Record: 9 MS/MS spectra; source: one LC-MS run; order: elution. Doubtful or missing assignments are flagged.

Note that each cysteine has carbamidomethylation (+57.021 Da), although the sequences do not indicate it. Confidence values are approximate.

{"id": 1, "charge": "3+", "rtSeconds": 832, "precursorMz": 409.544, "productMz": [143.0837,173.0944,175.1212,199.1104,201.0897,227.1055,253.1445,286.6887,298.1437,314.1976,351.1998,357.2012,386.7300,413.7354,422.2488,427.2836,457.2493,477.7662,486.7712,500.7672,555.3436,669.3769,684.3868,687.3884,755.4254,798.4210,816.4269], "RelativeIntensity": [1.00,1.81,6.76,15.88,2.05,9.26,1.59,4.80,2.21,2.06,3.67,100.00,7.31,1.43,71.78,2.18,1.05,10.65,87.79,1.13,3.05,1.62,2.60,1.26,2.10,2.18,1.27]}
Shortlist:
- [+42.0106]-DPEAAEQIRR | 0.90
Formula: C50H83N17O19 | Share of listed intensity explained: 91% | Protein: Protein phosphatase 1 regulatory subunit 1A (PPP1R1A, Q13522) | Order taken from the database: A5-E6, Q7-R9
Peaks accounted for:
- y1, 175.1212
- y4^2+, 286.6887
- y6^2+, 386.7300
- y7^2+, 422.2488
- y8^2+, 486.7712
- y9^3+, 357.2012
- y2-NH3, 314.1976
- y3-NH3, 427.2836
- y4-NH3, 555.3436
- y5-NH3, 684.3868
- y6-NH3, 755.4254
- y7-NH3^2+, 413.7354
- y8-H2O^2+, 477.7662
- a2, 227.1055
- int(AA), 143.0837
- int(EA-CO), 173.0944
- int(EA), 201.0897
- int(PEA), 298.1437

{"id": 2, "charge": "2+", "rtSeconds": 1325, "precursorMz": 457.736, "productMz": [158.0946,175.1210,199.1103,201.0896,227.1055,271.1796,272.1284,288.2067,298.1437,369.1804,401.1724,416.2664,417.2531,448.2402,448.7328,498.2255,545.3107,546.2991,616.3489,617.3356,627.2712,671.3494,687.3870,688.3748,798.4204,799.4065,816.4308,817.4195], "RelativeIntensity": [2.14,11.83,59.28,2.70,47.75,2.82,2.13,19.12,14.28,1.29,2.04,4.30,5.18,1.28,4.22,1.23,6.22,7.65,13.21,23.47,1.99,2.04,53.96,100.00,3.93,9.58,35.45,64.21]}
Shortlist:
- PEAAEQ[+0.9840]IR | 0.99
Formula: C38H63N11O15 | Share of listed intensity explained: 76% | Order taken from the database: none
Peaks accounted for:
- y1, 175.1210
- y2, 288.2067
- y3, 417.2531
- y4, 546.2991
- y5, 617.3356
- y6, 688.3748
- y7, 817.4195
- b2, 227.1055
- b3, 298.1437
- b4, 369.1804
- b5, 498.2255
- b6, 627.2712
- y1-NH3, 158.0946
- y2-NH3, 271.1796
- y6-NH3, 671.3494
- y7-H2O, 799.4065
- a2, 199.1103
- precursor-H2O^2+, 448.7328
- int(EA), 201.0896
- int(EAA), 272.1284
- int(EAAE), 401.1724

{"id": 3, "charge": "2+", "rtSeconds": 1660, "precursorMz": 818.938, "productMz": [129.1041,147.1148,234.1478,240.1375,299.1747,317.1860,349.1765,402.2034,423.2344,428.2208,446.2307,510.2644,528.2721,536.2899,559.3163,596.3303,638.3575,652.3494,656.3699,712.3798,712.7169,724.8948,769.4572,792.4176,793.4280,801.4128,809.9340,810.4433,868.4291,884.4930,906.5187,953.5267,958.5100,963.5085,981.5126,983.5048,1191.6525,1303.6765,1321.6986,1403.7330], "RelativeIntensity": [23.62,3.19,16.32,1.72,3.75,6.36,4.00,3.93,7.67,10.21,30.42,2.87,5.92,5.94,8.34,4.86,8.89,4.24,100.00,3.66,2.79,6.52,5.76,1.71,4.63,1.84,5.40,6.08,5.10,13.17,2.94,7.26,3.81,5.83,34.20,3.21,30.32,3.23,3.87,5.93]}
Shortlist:
- STKEPSTHIPPLDSK | 0.99
Formula: C71H117N19O25 | Share of listed intensity explained: 82% | Protein: Protein phosphatase 1 regulatory subunit 1A (PPP1R1A, Q13522) | Order taken from the database: S1-T2, P5-T7, P11-L12
Peaks accounted for:
- y1, 147.1148
- y2, 234.1478
- y3, 349.1765
- y5, 559.3163
- y6, 656.3699
- y7, 769.4572
- y8, 906.5187
- y11, 1191.6525
- y11^2+, 596.3303
- y13^2+, 724.8948
- b3, 317.1860
- b4, 446.2307
- b8, 868.4291
- b9, 981.5126
- b13, 1403.7330
- y1-H2O, 129.1041
- y6-H2O, 638.3575
- y12-NH3, 1303.6765
- b3-H2O, 299.1747
- b4-H2O, 428.2208
- b9-H2O, 963.5085
- precursor-H2O^2+, 809.9340
- int(PPLDS), 510.2644
- int(PSTHI), 536.2899

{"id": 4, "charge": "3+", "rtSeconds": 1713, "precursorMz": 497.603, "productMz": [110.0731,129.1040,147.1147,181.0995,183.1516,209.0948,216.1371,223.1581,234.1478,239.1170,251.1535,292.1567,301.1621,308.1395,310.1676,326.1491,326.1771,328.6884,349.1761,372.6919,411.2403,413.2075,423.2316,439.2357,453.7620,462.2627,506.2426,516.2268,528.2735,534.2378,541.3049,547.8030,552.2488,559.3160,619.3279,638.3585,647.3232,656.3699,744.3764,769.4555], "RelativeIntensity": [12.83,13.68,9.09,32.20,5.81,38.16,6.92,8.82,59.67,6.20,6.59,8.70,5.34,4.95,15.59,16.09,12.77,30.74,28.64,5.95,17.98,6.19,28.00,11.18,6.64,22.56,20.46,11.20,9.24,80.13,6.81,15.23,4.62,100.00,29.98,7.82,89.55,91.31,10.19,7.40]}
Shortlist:
- [+42.0106]-KEPSTHIPPLDSK | 0.95
Formula: C66H107N17O22 | Share of listed intensity explained: 57% | Protein: Protein phosphatase 1 regulatory subunit 1A (PPP1R1A, Q13522) | Order taken from the database: K1-P3, S4-T5
Peaks accounted for:
- y1, 147.1147
- y2, 234.1478
- y3, 349.1761
- y4, 462.2627
- y5, 559.3160
- y6, 656.3699
- y6^2+, 328.6884
- y7, 769.4555
- y8^2+, 453.7620
- y10^2+, 547.8030
- y1-H2O, 129.1040
- y2-H2O, 216.1371
- y5-H2O, 541.3049
- y6-H2O, 638.3585
- int(HI-CO), 223.1581
- int(TH), 239.1170
- int(HI), 251.1535
- int(STH-H2O), 308.1395
- int(STH), 326.1491
- int(PLD), 326.1771
- int(PLDS), 413.2075
- int(PPLD), 423.2316
- int(STHI), 439.2357
- immonium H, 110.0731

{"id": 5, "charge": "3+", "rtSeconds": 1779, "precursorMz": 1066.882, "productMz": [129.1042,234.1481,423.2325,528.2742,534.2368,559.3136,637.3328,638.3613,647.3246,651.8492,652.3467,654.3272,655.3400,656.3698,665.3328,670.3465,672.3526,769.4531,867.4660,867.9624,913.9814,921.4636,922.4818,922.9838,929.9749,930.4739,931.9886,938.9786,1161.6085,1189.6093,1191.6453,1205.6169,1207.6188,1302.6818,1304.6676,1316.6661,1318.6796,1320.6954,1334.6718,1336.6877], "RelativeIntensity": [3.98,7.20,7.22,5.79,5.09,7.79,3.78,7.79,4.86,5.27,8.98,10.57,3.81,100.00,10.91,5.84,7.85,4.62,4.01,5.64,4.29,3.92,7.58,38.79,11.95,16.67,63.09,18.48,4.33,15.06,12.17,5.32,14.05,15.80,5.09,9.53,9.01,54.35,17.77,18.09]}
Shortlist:
- [+42.0106]-CIPKTHERGSKEPSTKEPSTHIPPLDSK | 0.90
Formula: C137H224N40O46S | Share of listed intensity explained: 63% | Protein: Protein phosphatase 1 regulatory subunit 1A (PPP1R1A, Q13522) | Order taken from the database: C1-K11, P13-K16, P18-H21, P24-D26, S27-K28
Peaks accounted for:
- y2, 234.1481
- y5, 559.3136
- y6, 656.3698
- y7, 769.4531
- y11, 1191.6453
- y12, 1320.6954
- y16^2+, 867.4660
- y17^2+, 931.9886
- b11, 1336.6877
- y1-H2O, 129.1042
- y6-H2O, 638.3613
- y12-H2O, 1302.6818
- y12-H2O^2+, 651.8492
- y17-H2O^2+, 922.9838
- b11-H2O, 1318.6796
- y16^2+ isotope, 867.9624

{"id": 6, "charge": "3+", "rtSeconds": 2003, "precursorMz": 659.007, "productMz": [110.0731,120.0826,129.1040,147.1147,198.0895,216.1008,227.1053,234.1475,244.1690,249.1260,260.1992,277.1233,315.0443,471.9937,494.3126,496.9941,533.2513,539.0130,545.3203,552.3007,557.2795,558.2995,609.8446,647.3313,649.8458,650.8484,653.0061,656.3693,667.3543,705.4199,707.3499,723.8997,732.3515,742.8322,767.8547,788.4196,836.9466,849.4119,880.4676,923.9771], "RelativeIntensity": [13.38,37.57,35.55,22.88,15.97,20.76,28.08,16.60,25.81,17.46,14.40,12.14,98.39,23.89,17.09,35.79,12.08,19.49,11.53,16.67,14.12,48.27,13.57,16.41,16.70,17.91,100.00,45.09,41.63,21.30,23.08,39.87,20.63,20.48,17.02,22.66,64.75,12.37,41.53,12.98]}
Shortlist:
- QSSPEIDEDRIPNPHLK | 0.99
Formula: C84H135N25O30 | Share of listed intensity explained: 56% | Protein: Protein phosphatase 1 regulatory subunit 1A (PPP1R1A, Q13522) | Order taken from the database: D9-I11, P12-N13, P14-H15
Peaks accounted for:
- y1, 147.1147
- y2, 260.1992
- y4, 494.3126
- y6, 705.4199
- y9^2+, 545.3203
- y10^2+, 609.8446
- y11^2+, 667.3543
- y12^2+, 723.8997
- y13^2+, 788.4196
- y14^2+, 836.9466
- y14^3+, 558.2995
- y15^2+, 880.4676
- y16^2+, 923.9771
- b2, 216.1008
- y1-H2O, 129.1040
- b2-H2O, 198.0895
- b13-H2O^2+, 732.3515
- b15-H2O^2+, 849.4119
- precursor-H2O^3+, 653.0061
- int(PE), 227.1053
- immonium H, 110.0731

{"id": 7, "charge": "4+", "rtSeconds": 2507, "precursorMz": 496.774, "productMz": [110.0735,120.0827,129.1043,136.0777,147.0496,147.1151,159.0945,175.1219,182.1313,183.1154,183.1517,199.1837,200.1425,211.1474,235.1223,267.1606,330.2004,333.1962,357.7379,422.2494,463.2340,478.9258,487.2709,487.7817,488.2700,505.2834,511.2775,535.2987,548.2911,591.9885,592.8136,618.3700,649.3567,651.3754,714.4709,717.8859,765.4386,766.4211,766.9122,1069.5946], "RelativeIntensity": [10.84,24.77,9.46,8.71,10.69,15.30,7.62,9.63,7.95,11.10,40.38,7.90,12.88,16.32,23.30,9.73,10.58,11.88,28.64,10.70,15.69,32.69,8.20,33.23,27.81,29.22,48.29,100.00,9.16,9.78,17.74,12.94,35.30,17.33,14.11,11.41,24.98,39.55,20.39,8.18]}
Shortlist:
- PLLEPHLDPEAAEQIRR | 0.99
Formula: C87H142N26O27 | Share of listed intensity explained: 53% | Protein: Protein phosphatase 1 regulatory subunit 1A (PPP1R1A, Q13522) | Order taken from the database: P1-L2, L3-E4, P9-E10, A11-R16
Peaks accounted for:
- y1, 175.1219
- y7^2+, 422.2494
- y9, 1069.5946
- y9^2+, 535.2987
- y10^2+, 592.8136
- y11^2+, 649.3567
- y12^2+, 717.8859
- y12^3+, 478.9258
- y13^2+, 766.4211
- y13^3+, 511.2775
- y15^3+, 591.9885
- b2, 211.1474
- a2, 183.1517
- int(PH), 235.1223
- int(PHLD), 463.2340
- immonium H, 110.0735

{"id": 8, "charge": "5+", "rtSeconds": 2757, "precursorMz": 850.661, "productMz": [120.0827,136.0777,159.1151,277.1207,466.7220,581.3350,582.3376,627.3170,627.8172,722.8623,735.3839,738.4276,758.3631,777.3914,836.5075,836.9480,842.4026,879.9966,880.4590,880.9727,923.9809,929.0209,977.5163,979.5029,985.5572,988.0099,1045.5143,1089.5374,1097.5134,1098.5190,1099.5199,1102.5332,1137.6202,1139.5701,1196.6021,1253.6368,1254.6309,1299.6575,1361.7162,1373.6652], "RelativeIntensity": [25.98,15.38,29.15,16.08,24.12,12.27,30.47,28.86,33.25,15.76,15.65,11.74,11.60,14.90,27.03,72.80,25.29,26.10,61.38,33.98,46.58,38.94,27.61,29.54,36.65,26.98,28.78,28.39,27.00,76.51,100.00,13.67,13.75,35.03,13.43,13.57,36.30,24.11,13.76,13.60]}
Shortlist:
- [+42.0106]-AAEQIRRRRPTPATLVLTSDQSSPEIDEDRIPNPHLK | 0.60
Peaks accounted for:
- y14^2+, 836.9480
- y15^2+, 880.4590
- y16^2+, 923.9809
- y17^2+, 988.0099
- y18^2+, 1045.5143
- y20^2+, 1139.5701
- y17-NH3^2+, 979.5029
- int(PTPATL), 581.3350

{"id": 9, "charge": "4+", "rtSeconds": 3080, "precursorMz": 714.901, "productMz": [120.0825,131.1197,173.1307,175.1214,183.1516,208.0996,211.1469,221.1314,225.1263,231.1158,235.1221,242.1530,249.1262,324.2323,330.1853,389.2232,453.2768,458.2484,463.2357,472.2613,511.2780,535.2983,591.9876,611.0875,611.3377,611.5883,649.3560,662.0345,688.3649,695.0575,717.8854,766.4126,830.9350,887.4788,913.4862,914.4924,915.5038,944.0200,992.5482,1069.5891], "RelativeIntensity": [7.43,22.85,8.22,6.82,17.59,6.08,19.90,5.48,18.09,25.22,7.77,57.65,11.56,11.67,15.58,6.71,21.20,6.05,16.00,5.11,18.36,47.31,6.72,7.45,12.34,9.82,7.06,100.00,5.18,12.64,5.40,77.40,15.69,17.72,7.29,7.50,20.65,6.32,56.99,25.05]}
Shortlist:
- RKIQFTVPLLEPHLDPEAAEQIRR | 0.90
Formula: C128H210N38O36 | Share of listed intensity explained: 80% | Protein: Protein phosphatase 1 regulatory subunit 1A (PPP1R1A, Q13522) | Order taken from the database: R1-T6, L14-D15, P16-R23
Peaks accounted for:
- y1, 175.1214
- y9, 1069.5891
- y9^2+, 535.2983
- y11^2+, 649.3560
- y12^2+, 717.8854
- y13^2+, 766.4126
- y13^3+, 511.2780
- y14^2+, 830.9350
- y15^2+, 887.4788
- y15^3+, 591.9876
- y16^2+, 944.0200
- y17^2+, 992.5482
- y17^3+, 662.0345
- y18^3+, 695.0575
- int(PL-CO), 183.1516
- int(PL), 211.1469
- int(FT-CO), 221.1314
- int(FT-H2O), 231.1158
- int(PH), 235.1221
- int(IQ), 242.1530
- int(FT), 249.1262
- int(PLL), 324.2323
- int(IQF), 389.2232
- int(PLLE), 453.2768
- int(PHLD), 463.2357
- immonium F, 120.0825

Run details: The sample was prepared from Homo sapiens. These are HCD spectra.